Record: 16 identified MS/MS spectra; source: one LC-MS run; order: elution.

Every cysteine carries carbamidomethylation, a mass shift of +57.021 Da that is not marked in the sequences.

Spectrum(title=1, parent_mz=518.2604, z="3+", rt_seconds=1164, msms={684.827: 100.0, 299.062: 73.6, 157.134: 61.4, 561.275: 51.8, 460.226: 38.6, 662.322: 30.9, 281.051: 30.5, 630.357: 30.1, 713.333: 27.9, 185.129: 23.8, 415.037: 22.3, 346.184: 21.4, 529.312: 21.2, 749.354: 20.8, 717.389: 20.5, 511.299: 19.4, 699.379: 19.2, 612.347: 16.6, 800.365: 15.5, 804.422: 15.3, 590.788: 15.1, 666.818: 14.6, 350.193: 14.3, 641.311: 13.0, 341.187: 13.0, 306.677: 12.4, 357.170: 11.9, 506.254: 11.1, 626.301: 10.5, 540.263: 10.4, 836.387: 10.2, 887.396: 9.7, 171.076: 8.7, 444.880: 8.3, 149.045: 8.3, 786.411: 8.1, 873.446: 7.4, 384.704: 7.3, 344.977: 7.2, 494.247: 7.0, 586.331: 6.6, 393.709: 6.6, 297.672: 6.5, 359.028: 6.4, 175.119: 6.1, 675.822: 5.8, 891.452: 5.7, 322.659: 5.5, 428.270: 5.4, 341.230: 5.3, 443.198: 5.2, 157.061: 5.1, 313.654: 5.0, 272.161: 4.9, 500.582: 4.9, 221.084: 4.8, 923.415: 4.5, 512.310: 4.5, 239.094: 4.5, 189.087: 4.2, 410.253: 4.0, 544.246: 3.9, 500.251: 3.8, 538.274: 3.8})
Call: RALSTTSSSTTNGNR
Certainty: confident
PTMs: none; Taxon: Homo sapiens
Explained peaks:
157.134,int(AL-CO)
171.076,int(ST-H2O)
175.119,y1
185.129,int(AL)
189.087,int(ST)
272.161,int(ALS)
306.677,b6-H2O 2+
322.659,y6-H2O 2+
341.230,b3
346.184,y3
350.193,b7-H2O 2+
393.709,b8-H2O 2+
410.253,b4-H2O
443.198,y4-NH3
460.226,y4
511.299,b5-H2O
529.312,b5
538.274,b11-H2O 2+
544.246,y5-NH3
561.275,y5
612.347,b6-H2O
630.357,b6
662.322,y6
699.379,b7-H2O
717.389,b7
749.354,y7
786.411,b8-H2O
804.422,b8
836.387,y8
873.446,b9-H2O
891.452,b9
923.415,y9

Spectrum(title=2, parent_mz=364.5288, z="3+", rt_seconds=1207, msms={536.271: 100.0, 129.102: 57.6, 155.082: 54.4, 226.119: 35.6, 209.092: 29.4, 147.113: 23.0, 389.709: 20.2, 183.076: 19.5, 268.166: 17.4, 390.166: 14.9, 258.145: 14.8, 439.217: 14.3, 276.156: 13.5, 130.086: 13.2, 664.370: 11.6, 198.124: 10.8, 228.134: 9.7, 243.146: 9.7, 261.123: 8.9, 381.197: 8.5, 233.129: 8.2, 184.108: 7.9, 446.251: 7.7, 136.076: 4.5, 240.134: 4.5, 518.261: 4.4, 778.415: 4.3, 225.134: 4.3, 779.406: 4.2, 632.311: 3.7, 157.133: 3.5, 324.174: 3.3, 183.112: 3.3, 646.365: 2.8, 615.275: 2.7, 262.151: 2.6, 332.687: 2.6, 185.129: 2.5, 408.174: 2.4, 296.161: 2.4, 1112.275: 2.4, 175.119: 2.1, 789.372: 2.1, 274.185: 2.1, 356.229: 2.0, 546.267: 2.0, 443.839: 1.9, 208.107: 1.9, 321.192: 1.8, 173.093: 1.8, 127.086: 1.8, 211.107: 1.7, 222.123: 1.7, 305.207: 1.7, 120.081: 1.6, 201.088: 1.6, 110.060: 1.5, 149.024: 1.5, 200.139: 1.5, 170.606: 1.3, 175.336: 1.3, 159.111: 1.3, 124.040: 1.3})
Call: EAINKPYEK
Certainty: confident
PTMs: none; Taxon: Homo sapiens
Explained peaks:
129.102,y1-H2O
130.086,y1-NH3
136.076,immonium Y
147.113,y1
157.133,int(AI-CO)
173.093,a2
183.076,b2-H2O
185.129,int(AI)
200.139,int(IN-CO)
201.088,b2
211.107,y3-H2O 2+
228.134,int(IN)
233.129,int(PY-CO)
243.146,int(NK)
258.145,y2-H2O
261.123,int(PY)
276.156,y2
296.161,b3-H2O
324.174,y5-NH3 2+
332.687,y5 2+
356.229,int(INK)
381.197,y6-NH3 2+
389.709,y6 2+
390.166,int(PYE)
439.217,y3
446.251,y7 2+
518.261,y4-H2O
536.271,y4
664.370,y5
778.415,y6

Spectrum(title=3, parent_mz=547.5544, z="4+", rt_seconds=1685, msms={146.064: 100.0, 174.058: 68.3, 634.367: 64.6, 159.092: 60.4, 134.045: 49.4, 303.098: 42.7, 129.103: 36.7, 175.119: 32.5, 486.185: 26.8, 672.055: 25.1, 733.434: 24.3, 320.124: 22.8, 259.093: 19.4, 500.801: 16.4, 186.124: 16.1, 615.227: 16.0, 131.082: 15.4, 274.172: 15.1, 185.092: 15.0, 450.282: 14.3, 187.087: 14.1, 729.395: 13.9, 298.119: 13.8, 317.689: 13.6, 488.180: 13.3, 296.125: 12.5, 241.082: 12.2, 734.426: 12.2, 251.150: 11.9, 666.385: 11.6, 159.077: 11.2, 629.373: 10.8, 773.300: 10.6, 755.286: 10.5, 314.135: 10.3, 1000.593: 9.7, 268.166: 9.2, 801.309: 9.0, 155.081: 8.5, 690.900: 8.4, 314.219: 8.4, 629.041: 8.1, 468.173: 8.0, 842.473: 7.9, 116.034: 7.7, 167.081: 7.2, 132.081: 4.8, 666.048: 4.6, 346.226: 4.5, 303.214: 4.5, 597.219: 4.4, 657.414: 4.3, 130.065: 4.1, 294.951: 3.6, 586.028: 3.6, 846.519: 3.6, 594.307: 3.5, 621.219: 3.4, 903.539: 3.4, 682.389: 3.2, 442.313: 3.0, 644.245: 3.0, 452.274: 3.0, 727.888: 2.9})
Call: [+42.0106]-MEEEGKKGKKPGIVSPFKR
Certainty: confident
PTMs: acetylation on the N-terminus; Taxon: Homo sapiens
Explained peaks:
146.064,a1
155.081,int(PG)
167.081,int(SP-H2O)
174.058,b1
175.119,y1
185.092,int(SP)
186.124,int(GK)
241.082,int(EE-H2O)
259.093,int(EE)
268.166,int(PGI)
274.172,y4 2+
303.098,b2
303.214,y2
314.219,int(GKK)
317.689,y5 2+
442.313,int(KKGK)
450.282,y3
452.274,y8 2+
500.801,y9 2+
586.028,y16 3+
594.307,b10 2+
629.041,y17 3+
629.373,y17 3+ 13C
634.367,y5
672.055,y18 3+
727.888,b13 2+
733.434,y6
846.519,y7
903.539,y8
1000.593,y9

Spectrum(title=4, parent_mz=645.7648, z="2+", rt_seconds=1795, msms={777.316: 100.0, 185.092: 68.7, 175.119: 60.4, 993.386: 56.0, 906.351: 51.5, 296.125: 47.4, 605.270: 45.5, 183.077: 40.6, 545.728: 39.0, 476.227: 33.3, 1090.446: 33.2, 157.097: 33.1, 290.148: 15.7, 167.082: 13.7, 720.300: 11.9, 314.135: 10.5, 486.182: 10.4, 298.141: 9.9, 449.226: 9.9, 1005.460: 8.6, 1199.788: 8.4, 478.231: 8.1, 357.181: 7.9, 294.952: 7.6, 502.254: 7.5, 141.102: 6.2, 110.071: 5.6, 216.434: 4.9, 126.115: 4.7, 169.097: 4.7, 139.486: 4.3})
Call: [+42.0106]-SAPSEGDEWDR
Certainty: confident
PTMs: acetylation on the N-terminus; Taxon: Homo sapiens
Explained peaks:
141.102,int(AP-CO)
157.097,int(PS-CO)
167.082,int(PS-H2O)
169.097,int(AP)
175.119,y1
183.077,b2-H2O
185.092,int(PS)
290.148,y2
296.125,int(PSE-H2O)
298.141,b3
314.135,int(PSE)
476.227,y3
486.182,int(PSEGD)
545.728,y9 2+
605.270,y4
720.300,y5
777.316,y6
906.351,y7
993.386,y8
1090.446,y9

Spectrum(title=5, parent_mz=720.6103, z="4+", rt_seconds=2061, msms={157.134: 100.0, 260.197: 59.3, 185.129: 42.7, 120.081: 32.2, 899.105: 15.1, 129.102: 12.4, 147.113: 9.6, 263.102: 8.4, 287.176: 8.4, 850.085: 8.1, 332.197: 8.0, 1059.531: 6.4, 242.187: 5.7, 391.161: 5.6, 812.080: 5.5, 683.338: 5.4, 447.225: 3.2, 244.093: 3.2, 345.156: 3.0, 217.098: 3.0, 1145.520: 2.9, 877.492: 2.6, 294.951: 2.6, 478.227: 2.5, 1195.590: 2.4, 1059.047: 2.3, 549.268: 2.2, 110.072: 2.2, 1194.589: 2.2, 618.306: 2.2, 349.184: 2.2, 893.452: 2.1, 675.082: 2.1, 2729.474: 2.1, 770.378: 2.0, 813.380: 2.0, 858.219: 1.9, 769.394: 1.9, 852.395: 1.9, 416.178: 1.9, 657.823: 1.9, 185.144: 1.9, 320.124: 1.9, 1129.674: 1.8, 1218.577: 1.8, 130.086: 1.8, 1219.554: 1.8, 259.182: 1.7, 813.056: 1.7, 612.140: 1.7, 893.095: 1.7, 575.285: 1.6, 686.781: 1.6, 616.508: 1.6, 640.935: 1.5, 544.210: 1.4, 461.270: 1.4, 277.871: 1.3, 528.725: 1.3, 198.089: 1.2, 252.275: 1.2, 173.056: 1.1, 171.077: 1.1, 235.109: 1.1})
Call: AIFDGASTPTHHLSLHSDDSSTKVDIK
Certainty: probable
PTMs: none; Taxon: Homo sapiens
Explained peaks:
110.072,immonium H
120.081,immonium F
129.102,y1-H2O
130.086,y1-NH3
147.113,y1
157.134,a2
173.056,int(DG)
185.129,b2
235.109,int(FD-CO)
242.187,y2-H2O
244.093,int(DGA)
260.197,y2
263.102,int(FD)
320.124,int(FDG)
332.197,b3
391.161,int(FDGA)
447.225,b4
575.285,b6
850.085,y24 3+
877.492,y8
899.105,y25 3+
1059.047,y19 2+
1194.589,y11
1195.590,y11 13C

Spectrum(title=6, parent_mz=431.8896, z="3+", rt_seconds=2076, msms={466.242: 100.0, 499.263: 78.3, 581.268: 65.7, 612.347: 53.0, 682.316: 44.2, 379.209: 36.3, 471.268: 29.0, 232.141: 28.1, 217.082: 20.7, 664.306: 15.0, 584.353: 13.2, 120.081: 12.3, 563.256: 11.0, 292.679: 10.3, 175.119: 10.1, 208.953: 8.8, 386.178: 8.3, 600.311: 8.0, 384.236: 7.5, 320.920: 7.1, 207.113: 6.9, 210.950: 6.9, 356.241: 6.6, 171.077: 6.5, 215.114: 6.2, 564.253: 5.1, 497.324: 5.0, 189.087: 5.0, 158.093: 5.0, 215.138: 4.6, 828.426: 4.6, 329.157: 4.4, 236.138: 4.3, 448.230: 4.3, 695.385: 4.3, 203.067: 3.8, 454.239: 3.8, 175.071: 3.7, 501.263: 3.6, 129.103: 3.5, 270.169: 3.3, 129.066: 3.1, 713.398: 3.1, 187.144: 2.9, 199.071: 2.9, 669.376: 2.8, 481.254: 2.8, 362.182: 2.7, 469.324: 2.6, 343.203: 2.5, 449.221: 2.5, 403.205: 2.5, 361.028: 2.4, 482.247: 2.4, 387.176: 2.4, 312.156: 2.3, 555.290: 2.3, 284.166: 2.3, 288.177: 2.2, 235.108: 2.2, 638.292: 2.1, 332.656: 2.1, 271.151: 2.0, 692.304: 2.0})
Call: DGRGIITDSFGR
Certainty: confident
PTMs: none; Taxon: Homo sapiens
Explained peaks:
120.081,immonium F
158.093,y1-NH3
175.071,int(DS-CO)
175.119,y1
187.144,int(IT-CO)
189.087,int(TD-CO)
199.071,int(TD-H2O)
203.067,int(DS)
207.113,int(SF-CO)
215.114,y2-NH3
215.138,int(IT)
217.082,int(TD)
232.141,y2
235.108,int(SF)
271.151,int(GRG)
329.157,b3
332.656,y6-H2O 2+
362.182,y3-NH3
379.209,y3
384.236,int(GRGI)
386.178,b4
448.230,y4-H2O
466.242,y4
471.268,a5
481.254,b5-H2O
499.263,b5
563.256,y5-H2O
581.268,y5
584.353,a6
612.347,b6
664.306,y6-H2O
682.316,y6
695.385,b7-H2O
713.398,b7
828.426,b8

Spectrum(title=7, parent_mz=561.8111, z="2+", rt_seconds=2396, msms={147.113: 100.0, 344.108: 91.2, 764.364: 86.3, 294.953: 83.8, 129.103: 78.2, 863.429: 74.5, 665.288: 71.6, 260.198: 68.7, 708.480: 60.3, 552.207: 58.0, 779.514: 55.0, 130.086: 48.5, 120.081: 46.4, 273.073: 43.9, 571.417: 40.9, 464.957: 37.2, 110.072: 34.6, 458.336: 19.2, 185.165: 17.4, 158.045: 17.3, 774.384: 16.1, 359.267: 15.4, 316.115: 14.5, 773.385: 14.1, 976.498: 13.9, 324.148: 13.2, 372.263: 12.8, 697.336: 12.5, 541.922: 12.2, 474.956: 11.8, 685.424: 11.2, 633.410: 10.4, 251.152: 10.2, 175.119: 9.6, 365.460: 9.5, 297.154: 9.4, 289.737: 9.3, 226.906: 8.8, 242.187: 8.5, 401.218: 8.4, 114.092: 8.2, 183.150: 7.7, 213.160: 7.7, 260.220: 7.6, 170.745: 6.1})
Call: [+42.0106]-DDAAHLVVLK
Certainty: confident
PTMs: acetylation on the N-terminus; Taxon: Homo sapiens
Explained peaks:
110.072,immonium H
129.103,y1-H2O
130.086,y1-NH3
147.113,y1
158.045,b1
185.165,int(LV-CO)
213.160,int(LV)
242.187,y2-H2O
251.152,int(HL)
260.198,y2
273.073,b2
316.115,a3
324.148,b6-H2O 2+
344.108,b3
359.267,y3
458.336,y4
552.207,b5
571.417,y5
665.288,b6
708.480,y6
764.364,b7
779.514,y7
863.429,b8

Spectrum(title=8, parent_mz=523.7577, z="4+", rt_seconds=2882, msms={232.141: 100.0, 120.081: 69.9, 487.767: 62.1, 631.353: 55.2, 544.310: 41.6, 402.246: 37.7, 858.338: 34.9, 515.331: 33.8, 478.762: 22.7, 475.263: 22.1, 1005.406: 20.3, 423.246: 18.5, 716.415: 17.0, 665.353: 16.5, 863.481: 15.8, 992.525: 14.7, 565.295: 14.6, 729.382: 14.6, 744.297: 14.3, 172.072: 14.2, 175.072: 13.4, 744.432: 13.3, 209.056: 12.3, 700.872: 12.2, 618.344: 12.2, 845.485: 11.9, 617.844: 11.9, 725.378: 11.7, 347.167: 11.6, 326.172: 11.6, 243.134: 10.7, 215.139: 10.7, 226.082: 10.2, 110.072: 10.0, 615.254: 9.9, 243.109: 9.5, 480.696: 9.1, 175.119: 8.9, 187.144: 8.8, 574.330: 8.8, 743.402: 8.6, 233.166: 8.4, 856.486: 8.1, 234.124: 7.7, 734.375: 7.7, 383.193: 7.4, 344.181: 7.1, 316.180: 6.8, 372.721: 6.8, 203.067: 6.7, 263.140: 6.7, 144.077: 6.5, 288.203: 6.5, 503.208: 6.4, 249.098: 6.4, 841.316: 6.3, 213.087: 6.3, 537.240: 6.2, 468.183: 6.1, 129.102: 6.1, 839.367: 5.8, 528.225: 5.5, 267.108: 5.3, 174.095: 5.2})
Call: DSQHFENFLETIGVKDGR
Certainty: confident
PTMs: none; Taxon: Homo sapiens
Explained peaks:
110.072,immonium H
120.081,immonium F
175.072,a2
175.119,y1
187.144,int(TI-CO)
203.067,b2
215.139,int(TI)
226.082,b4-NH3 2+
232.141,y2
243.134,int(LE)
316.180,y6 2+
326.172,int(LET-H2O)
344.181,int(LET)
347.167,y3
372.721,y7 2+
423.246,y8 2+
468.183,b4
475.263,y4
478.762,y9-H2O 2+
487.767,y9 2+
503.208,b8 2+
528.225,int(HFEN)
544.310,y10 2+
574.330,y5
615.254,b5
617.844,y11 2+
618.344,y11 2+ 13C
631.353,y6
744.297,b6
744.432,y7
841.316,b7-NH3
845.485,y8
858.338,b7
1005.406,b8

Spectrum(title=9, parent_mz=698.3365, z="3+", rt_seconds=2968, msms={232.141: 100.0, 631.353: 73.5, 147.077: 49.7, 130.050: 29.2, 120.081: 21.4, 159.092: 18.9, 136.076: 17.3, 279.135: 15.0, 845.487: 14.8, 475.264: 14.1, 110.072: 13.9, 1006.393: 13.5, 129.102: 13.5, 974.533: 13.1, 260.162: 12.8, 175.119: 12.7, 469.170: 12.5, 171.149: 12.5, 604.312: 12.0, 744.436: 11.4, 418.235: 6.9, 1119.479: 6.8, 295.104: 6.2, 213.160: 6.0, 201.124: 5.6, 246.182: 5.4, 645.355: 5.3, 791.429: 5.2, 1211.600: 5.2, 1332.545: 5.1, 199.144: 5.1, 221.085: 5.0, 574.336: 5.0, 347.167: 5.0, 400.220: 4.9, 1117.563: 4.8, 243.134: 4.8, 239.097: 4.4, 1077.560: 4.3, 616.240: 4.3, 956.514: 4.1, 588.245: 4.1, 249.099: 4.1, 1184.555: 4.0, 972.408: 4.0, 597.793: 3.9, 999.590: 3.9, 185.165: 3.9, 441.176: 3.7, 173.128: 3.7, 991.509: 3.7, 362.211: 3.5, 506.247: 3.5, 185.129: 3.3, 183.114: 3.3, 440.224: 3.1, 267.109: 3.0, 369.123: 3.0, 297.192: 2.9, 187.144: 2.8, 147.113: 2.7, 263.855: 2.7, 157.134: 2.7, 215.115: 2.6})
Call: DSQ[+0.9840]HFENFLETIGVKDGR
Certainty: confident
PTMs: deamidation on Q3; Taxon: Homo sapiens
Explained peaks:
110.072,immonium H
120.081,immonium F
175.119,y1
215.115,y2-NH3
232.141,y2
243.134,int(LE)
267.109,int(Q[+0.9840]H)
347.167,y3
400.220,int(GVKD)
441.176,a4
469.170,b4
475.264,y4
574.336,y5
588.245,a5
616.240,b5
631.353,y6
744.436,y7
845.487,y8
956.514,y9-H2O
974.533,y9
1006.393,b8
1119.479,b9
1332.545,b11-NH3

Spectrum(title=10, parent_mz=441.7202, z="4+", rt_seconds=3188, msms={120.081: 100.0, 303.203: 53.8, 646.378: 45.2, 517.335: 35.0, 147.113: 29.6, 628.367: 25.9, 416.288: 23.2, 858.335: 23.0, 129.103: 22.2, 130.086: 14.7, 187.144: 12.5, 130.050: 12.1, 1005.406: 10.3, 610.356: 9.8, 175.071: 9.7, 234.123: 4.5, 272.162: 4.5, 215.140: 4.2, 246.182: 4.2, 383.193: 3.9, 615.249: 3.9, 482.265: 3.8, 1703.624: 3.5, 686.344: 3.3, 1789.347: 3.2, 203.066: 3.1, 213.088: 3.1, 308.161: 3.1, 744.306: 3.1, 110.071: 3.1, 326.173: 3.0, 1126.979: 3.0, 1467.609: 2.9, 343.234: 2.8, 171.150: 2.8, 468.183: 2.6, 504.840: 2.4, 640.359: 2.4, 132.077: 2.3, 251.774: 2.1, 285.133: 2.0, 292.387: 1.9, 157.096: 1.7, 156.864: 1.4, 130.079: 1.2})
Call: DSQHFENFLETIGVK
Certainty: confident
PTMs: none; Taxon: Homo sapiens
Explained peaks:
110.071,immonium H
120.081,immonium F
129.103,y1-H2O
130.086,y1-NH3
147.113,y1
157.096,int(GV)
175.071,a2
187.144,int(TI-CO)
203.066,b2
215.140,int(TI)
246.182,y2
272.162,int(TIG)
285.133,int(HF)
303.203,y3
416.288,y4
468.183,b4
517.335,y5
615.249,b5
628.367,y6-H2O
646.378,y6
858.335,b7
1005.406,b8

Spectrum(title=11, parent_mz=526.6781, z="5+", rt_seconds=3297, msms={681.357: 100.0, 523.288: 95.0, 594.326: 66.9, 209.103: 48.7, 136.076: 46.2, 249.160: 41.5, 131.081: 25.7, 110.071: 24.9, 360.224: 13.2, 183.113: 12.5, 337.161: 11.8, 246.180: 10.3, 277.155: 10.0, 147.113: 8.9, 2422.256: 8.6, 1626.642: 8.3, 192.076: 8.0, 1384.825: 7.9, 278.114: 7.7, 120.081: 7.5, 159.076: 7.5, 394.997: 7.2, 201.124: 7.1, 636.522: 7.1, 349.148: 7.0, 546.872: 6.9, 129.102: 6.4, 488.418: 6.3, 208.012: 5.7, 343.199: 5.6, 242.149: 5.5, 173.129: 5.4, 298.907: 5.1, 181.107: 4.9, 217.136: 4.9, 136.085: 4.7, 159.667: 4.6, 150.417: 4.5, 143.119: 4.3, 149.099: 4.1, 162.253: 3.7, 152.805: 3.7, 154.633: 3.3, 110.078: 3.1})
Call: AHQLPGHLTQEHDAVLSLSAYNVK as its M+1 isotope
Certainty: probable
PTMs: none; Taxon: Homo sapiens
Explained peaks:
110.071,immonium H
129.102,y1-H2O
131.081,int(SA-CO)
136.076,immonium Y
147.113,y1
159.076,int(SA)
173.129,int(LS-CO)
181.107,a2
183.113,int(LS-H2O)
201.124,int(LS)
209.103,b2
242.149,int(QL)
246.180,y2
278.114,int(YN)
337.161,b3
343.199,y3-NH3
349.148,int(AYN)
360.224,y3
523.288,y4
594.326,y5
681.357,y6

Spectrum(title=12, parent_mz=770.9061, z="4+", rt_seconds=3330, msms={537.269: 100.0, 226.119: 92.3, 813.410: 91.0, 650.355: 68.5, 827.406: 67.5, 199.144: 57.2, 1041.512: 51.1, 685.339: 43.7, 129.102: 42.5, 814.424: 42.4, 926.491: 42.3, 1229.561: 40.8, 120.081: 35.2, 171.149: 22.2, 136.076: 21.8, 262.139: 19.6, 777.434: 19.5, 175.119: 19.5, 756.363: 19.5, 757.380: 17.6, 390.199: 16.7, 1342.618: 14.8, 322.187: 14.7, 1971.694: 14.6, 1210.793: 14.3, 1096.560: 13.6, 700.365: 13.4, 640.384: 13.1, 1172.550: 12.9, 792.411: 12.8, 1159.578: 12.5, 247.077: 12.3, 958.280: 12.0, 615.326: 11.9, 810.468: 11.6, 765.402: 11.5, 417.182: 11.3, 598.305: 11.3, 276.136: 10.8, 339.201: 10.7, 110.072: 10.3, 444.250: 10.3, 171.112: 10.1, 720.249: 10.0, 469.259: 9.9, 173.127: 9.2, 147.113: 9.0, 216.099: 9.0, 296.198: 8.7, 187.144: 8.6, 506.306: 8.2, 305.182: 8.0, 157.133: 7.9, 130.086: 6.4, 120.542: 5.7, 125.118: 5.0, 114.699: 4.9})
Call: ILHTAWHPSENIIAVAATNNLYIFQDK as its M+1 isotope
Certainty: probable
PTMs: none; Taxon: Homo sapiens
Explained peaks:
110.072,immonium H
120.081,immonium F
129.102,y1-H2O
130.086,y1-NH3
136.076,immonium Y
147.113,y1
262.139,y2
390.199,y3
537.269,y4
650.355,y5
700.365,b12 2+
792.411,b14 2+
813.410,y6
926.491,y7

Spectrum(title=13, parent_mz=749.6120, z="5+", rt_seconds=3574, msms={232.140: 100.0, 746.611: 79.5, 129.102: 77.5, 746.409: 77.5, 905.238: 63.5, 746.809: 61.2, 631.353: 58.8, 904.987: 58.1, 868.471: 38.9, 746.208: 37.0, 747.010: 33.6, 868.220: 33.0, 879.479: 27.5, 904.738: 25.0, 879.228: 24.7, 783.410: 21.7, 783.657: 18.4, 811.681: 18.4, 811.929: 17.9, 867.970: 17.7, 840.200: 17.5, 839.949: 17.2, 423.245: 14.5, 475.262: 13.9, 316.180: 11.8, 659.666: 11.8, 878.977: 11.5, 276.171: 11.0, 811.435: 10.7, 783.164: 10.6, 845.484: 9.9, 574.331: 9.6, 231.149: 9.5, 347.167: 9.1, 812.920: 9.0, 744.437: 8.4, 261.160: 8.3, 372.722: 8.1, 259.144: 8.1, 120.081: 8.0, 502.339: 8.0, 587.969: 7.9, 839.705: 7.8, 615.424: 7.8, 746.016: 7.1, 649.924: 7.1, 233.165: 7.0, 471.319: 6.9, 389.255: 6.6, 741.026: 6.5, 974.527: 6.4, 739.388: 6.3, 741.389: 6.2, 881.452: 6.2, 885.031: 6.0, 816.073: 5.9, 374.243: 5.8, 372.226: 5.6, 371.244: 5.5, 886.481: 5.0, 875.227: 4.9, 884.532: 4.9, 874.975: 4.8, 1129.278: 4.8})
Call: KFLLLGLRPFIPEKDSQHFENFLETIGVKDGR
Certainty: confident
PTMs: none; Taxon: Homo sapiens
Explained peaks:
120.081,immonium F
232.140,y2
259.144,b2-NH3
276.171,b2
316.180,y6 2+
347.167,y3
371.244,b3-H2O
372.226,b3-NH3
372.722,y7 2+
374.243,int(FLL)
389.255,b3
423.245,y8 2+
471.319,b8 2+
475.262,y4
502.339,b4
574.331,y5
587.969,y15 3+
615.424,b5
631.353,y6
649.924,b11 2+
659.666,y17 3+
739.388,y13 2+
744.437,y7
746.016,precursor-H2O 5+
746.208,precursor-NH3 5+
746.409,precursor-NH3 5+ 13C
746.611,precursor-NH3 5+ 13C2
746.809,precursor-NH3 5+ 13C3
812.920,y14 2+
816.073,y21 3+
845.484,y8
881.452,y15 2+
884.532,b15 2+
885.031,b15 2+ 13C
886.481,b22 3+
974.527,y9

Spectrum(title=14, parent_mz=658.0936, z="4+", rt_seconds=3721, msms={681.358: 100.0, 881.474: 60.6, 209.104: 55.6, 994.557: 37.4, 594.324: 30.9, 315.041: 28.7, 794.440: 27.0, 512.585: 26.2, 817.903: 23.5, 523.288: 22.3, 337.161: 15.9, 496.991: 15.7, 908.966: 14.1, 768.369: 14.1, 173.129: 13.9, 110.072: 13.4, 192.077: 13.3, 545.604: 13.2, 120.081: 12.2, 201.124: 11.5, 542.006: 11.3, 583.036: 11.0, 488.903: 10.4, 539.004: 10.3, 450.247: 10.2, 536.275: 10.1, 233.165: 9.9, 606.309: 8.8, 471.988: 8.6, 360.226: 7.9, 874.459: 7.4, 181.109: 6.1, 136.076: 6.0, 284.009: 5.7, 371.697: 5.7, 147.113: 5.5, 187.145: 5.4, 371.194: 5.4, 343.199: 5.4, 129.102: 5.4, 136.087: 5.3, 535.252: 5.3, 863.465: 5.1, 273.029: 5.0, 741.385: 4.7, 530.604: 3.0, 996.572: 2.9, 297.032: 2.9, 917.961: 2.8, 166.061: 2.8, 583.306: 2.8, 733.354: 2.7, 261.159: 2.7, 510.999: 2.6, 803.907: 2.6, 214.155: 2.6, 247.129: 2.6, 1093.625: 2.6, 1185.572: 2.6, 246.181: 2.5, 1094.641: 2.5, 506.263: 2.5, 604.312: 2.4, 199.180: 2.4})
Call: AHQLPGHLTQEHDAVLSLSAYNVK as its M+1 isotope
Certainty: probable
PTMs: none; Taxon: Homo sapiens
Explained peaks:
110.072,immonium H
129.102,y1-H2O
136.076,immonium Y
147.113,y1
173.129,int(LS-CO)
181.109,a2
201.124,int(LS)
209.104,b2
246.181,y2
337.161,b3
343.199,y3-NH3
360.226,y3
371.194,b7 2+
371.697,b7 2+ 13C
450.247,b4
488.903,b13 3+
506.263,y4-NH3
512.585,b14 3+
523.288,y4
545.604,b15 3+
583.306,b16 3+
594.324,y5
604.312,b6
681.358,y6
741.385,b7
768.369,b14 2+
794.440,y7
817.903,b15 2+
863.465,y8-H2O
874.459,b16 2+
881.474,y8
908.966,b17-H2O 2+
917.961,b17 2+
994.557,y9
1093.625,y10

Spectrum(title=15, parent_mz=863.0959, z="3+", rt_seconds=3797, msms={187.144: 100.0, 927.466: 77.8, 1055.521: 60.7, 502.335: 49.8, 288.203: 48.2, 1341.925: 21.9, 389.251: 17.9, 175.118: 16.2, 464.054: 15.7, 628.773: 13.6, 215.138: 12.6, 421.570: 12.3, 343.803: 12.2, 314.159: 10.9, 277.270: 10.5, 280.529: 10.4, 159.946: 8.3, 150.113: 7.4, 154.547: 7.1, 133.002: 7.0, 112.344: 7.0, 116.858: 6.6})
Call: TISESELSASATELLQDYM[+15.9949]LTLR
Certainty: probable
PTMs: oxidation on M19; Taxon: Homo sapiens
Explained peaks:
175.118,y1
187.144,a2
215.138,b2
288.203,y2
389.251,y3
502.335,y4
927.466,y7
1055.521,y8

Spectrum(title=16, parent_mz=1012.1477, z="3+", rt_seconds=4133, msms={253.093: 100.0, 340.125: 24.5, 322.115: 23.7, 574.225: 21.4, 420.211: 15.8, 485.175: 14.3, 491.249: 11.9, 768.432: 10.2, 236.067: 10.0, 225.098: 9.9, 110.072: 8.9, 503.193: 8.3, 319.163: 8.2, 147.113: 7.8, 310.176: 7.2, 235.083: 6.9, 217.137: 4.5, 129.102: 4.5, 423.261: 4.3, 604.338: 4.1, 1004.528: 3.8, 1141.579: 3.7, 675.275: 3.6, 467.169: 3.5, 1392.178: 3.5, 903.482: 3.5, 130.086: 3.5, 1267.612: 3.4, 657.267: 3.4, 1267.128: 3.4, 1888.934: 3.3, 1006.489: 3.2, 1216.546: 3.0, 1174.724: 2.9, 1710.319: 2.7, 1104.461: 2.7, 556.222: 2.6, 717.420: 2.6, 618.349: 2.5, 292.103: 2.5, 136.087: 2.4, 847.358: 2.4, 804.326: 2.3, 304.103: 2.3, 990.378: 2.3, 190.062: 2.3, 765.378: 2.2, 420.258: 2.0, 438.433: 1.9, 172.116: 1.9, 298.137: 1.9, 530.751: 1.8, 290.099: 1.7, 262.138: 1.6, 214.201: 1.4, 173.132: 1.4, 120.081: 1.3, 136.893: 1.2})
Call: DHSYATEADIISTVEFNHTGELLATGDK
Certainty: confident
PTMs: none; Taxon: Homo sapiens
Explained peaks:
110.072,immonium H
120.081,immonium F
129.102,y1-H2O
130.086,y1-NH3
147.113,y1
225.098,a2
235.083,b2-H2O
253.093,b2
262.138,y2
319.163,y3
322.115,b3-H2O
340.125,b3
420.211,y4
485.175,b4-H2O
491.249,y5
503.193,b4
556.222,b5-H2O
574.225,b5
604.338,y6
657.267,b6-H2O
675.275,b6
717.420,y7
804.326,b7
903.482,y9
990.378,b9
1004.528,y10
1006.489,precursor-NH3 3+
1141.579,y11
1216.546,b11

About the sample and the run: Derived from Homo sapiens. Digestion of the proteins employed trypsin. Method used for fragmentation: HCD.